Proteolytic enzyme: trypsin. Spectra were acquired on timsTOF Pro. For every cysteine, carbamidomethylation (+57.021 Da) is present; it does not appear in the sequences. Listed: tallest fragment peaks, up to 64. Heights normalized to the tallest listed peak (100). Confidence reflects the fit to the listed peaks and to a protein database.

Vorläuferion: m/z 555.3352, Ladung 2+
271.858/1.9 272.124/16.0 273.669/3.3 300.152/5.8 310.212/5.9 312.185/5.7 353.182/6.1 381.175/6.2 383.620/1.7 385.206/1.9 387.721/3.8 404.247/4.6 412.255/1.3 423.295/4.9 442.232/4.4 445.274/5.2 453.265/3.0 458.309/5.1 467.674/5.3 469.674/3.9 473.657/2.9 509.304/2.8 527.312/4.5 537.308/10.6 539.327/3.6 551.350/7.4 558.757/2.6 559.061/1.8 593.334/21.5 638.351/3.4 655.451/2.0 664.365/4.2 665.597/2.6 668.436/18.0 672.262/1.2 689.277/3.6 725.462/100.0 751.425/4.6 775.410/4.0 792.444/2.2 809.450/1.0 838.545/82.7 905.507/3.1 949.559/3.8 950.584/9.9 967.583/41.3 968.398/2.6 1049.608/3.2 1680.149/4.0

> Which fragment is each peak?
b3	272.124
internal ELG	300.152
internal LPV	310.212
b4	385.206
internal LPVL	423.295
b5	442.232
y4	458.309
b6-H2O	537.308
y6	668.436
y7	725.462
b8	751.425
y8	838.545
y9-H2O	949.559
y9-NH3	950.584
y9	967.583

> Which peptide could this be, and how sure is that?
AAELGLPVLAR (confidence 99%)

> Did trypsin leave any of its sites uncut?
Zero.

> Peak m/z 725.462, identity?
m/z 725.462 = y7; the last 7 residues (GLPVLAR), charge 1+.

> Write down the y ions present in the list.
y4, y6, y7, y8 and y9.

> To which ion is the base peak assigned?
The peak at m/z 725.462 comes from y7, that is, the last 7 residues (GLPVLAR), charge 1+.